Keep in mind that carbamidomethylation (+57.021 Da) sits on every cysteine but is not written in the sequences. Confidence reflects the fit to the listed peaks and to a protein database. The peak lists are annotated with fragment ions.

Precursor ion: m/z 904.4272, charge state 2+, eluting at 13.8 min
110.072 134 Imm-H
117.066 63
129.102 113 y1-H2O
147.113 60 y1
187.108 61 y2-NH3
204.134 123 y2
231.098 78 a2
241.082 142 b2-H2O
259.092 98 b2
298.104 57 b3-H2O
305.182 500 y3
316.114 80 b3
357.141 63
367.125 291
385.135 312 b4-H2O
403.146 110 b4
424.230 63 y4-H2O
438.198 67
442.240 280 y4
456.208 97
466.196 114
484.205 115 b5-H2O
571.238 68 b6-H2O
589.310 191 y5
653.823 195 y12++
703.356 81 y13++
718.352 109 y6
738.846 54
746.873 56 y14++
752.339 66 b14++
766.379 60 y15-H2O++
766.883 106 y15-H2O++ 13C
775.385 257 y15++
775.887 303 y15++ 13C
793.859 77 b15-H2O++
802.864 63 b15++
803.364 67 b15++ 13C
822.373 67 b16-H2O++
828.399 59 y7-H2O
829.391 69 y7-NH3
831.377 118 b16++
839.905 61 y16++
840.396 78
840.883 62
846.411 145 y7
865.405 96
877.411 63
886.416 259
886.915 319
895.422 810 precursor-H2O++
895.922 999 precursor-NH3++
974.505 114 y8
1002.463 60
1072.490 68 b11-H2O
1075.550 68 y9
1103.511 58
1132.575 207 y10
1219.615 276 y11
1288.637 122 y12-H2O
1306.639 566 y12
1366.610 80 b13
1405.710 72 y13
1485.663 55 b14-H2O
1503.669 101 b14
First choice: EEGSVSSGTKQEFHTGK (prob. 99%)
Modified residues: none | Elemental formula: C75H118N22O30 | Share of listed intensity explained: 82% | Neutral mass: 1806.840 Da | Residues the ladder does not order: none

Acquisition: Protease: trypsin. Analysis was carried out on Q Exactive HF-X.